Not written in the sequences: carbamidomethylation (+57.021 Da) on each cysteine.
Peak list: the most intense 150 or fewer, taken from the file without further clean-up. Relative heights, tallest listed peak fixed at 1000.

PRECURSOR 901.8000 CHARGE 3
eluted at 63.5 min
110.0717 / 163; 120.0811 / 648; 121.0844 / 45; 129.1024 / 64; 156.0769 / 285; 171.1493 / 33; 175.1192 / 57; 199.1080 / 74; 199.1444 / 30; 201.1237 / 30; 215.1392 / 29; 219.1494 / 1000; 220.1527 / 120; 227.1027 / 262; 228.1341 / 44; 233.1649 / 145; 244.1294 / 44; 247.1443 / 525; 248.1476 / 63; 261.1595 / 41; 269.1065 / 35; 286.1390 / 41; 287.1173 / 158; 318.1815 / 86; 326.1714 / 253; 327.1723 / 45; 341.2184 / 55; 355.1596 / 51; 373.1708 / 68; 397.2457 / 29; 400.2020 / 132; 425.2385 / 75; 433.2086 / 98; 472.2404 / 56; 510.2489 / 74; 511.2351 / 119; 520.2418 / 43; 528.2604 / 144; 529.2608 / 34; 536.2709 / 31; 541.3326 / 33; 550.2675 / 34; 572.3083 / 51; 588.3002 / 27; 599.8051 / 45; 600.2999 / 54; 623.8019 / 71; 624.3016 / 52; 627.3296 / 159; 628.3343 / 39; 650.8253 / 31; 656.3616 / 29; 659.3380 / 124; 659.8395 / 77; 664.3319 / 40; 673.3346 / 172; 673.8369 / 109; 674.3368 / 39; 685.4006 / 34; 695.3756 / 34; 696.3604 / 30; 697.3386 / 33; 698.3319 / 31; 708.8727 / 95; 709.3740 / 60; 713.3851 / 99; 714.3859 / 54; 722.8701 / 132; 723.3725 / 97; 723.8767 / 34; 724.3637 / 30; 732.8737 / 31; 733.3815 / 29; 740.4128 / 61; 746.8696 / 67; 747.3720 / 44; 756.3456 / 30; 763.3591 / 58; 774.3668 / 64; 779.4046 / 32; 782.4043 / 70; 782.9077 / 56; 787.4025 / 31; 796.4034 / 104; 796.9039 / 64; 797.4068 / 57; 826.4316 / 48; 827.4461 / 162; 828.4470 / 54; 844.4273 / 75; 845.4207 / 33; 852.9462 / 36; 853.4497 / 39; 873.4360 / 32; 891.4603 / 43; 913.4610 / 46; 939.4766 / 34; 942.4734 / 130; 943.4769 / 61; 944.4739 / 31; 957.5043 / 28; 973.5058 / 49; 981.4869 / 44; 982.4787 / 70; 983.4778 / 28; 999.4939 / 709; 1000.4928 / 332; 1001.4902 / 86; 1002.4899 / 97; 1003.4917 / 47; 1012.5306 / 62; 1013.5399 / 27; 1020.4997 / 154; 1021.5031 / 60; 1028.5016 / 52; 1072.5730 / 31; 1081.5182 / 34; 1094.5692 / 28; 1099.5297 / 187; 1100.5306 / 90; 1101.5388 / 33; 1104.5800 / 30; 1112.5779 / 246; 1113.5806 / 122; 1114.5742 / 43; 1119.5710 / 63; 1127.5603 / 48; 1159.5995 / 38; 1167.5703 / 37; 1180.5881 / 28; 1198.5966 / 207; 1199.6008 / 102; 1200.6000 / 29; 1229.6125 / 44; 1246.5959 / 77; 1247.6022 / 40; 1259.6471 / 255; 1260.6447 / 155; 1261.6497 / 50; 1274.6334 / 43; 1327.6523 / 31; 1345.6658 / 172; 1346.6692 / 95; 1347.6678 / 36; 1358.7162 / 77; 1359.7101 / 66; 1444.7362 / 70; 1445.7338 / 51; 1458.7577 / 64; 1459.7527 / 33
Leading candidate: FVADSKDKEPEVVFIGDSLVQLMH
Probability correct: 99%
Share of listed intensity explained: 76%
Bond coverage: 20 of 23
Order taken from the database: F1-V2, K6-D7, P10-E11
Peak assignments:
y1 156.0769
y2 287.1173
y3 400.2020
y4 528.2604
y5 627.3296
y6 740.4128
y7 827.4461
y8 942.4734
y9 999.4939
y10 1112.5779
y11 1259.6471
y12 1358.7162
b2 247.1443
b3 318.1815
b4 433.2086
b5 520.2418
b7 763.3591
b8 891.4603
b9 1020.4997
b11 1246.5959
b11^2 623.8019
b12 1345.6658
b12^2 673.3346
b13 1444.7362
b13^2 722.8701
b14^2 796.4034
b15^2 852.9462
b18^2 982.4787
y2-H2O 269.1065
y4-H2O 510.2489
y4-NH3 511.2351
y9-H2O 981.4869
y10-H2O 1094.5692
b9-H2O 1002.4899
b12-H2O 1327.6523
b12-H2O^2 664.3319
b14-H2O^2 787.4025
b15-NH3^2 844.4273
a2 219.1494
internal-VV-CO 171.1493
internal-EP-CO 199.1080
internal-VV 199.1444
internal-SL 201.1237
internal-EP 227.1027
internal-VQ 228.1341
internal-FI-CO 233.1649
internal-KD 244.1294
internal-FI 261.1595
internal-VAD 286.1390
internal-PEV 326.1714
internal-LVQ 341.2184
internal-DKE-H2O 355.1596
internal-DKE 373.1708
internal-PEVV 425.2385
internal-PEVVF 572.3083
immonium H 110.0717
immonium F 120.0811
immonium F isotope 121.0844
a2 isotope 220.1527
b2 isotope 248.1476
internal-PEV isotope 327.1723
y4 isotope 529.2608
b11^2 isotope 624.3016
y5 isotope 628.3343
b12^2 isotope 673.8369
b12^2 2nd isotope 674.3368
b13^2 isotope 723.3725
b13^2 2nd isotope 723.8767
b14^2 isotope 796.9039
b14^2 2nd isotope 797.4068
y7 isotope 828.4470
b15^2 isotope 853.4497
y8 isotope 943.4769
y8 2nd isotope 944.4739
y9 isotope 1000.4928
y9 2nd isotope 1001.4902
b9-H2O isotope 1003.4917
b9 isotope 1021.5031
y10 isotope 1113.5806
y10 2nd isotope 1114.5742
b11 isotope 1247.6022
y11 isotope 1260.6447
y11 2nd isotope 1261.6497
b12 isotope 1346.6692
b12 2nd isotope 1347.6678
y12 isotope 1359.7101
b13 isotope 1445.7338

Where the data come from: Sample organism: Homo sapiens. Dissociation method: HCD.